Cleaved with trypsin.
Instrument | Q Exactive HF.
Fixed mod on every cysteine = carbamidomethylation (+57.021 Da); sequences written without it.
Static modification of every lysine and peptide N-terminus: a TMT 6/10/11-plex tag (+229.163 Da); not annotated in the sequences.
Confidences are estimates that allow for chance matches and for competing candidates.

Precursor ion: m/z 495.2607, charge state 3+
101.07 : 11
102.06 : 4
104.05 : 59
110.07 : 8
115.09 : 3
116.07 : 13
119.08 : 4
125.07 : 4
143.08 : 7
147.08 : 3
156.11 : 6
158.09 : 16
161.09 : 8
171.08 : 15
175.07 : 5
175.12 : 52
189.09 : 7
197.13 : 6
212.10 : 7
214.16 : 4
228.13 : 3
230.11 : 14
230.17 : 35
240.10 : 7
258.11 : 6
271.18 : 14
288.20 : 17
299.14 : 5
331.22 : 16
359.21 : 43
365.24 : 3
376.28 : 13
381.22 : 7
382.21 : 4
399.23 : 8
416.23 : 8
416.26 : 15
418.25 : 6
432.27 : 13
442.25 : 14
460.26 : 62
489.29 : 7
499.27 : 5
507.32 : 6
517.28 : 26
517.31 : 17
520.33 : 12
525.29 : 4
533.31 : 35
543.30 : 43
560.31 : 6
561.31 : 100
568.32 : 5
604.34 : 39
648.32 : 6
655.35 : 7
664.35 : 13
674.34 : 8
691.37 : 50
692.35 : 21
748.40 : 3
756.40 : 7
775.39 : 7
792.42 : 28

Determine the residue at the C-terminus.
Arginine (R)

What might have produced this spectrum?
ETTMTSSTQIR
Confidence: very high, 99%

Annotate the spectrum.
imm(Q)	101.07
imm(E)	102.06
imm(M)	104.05
SS-CO internal	147.08
y1-NH3	158.09
TS-CO internal	161.09
TS-H2O internal	171.08
SS internal	175.07
y1	175.12
TS internal	189.09
TQ-H2O internal	212.10
TQ internal	230.11
cleaved tag	230.17
y2-NH3	271.18
y2	288.20
a1	331.22
b1	359.21
y3-NH3	399.23
y3	416.26
a2	432.27
b2-H2O	442.25
b2	460.26
y4	517.31
a3	533.31
b3-H2O	543.30
b3	561.31
y5	604.34
a4	664.35
b4-H2O	674.34
y6	691.37
b4	692.35
b5-H2O	775.39
y7	792.42

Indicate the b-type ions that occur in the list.
b1, b2, b3 and b4.

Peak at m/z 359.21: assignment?
m/z 359.21 is assigned as b1, that is, the first residue (E), charge 1+.

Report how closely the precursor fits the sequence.
Expected m/z 495.2590; deviation +3.5 ppm.

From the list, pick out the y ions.
y1, y2, y3, y4, y5, y6 and y7.